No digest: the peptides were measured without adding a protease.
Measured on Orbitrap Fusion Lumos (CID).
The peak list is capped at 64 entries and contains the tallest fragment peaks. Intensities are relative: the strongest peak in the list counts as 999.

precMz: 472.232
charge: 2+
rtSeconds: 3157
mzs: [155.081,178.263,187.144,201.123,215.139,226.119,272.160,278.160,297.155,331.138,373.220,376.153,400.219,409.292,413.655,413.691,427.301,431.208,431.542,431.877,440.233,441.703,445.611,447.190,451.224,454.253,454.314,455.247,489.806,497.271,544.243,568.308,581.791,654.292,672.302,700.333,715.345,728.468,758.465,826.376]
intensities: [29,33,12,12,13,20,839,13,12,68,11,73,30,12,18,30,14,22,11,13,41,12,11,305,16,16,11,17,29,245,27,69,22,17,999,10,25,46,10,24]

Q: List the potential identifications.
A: DLM[+15.9949]APQPGV
Probability correct: 99%
Alternatives: none

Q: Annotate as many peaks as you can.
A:
155.08 internal PG
201.12 a2
226.12 internal PQ
272.16 y3
297.16 internal APQ
376.15 b3
400.22 y4
440.23 parent-CH4SO++
447.19 b4
497.27 y5
544.24 b5
568.31 y6
654.29 b6-H2O
672.30 b6
715.35 y7
826.38 b8

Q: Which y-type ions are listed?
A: y3, y4, y5, y6 and y7.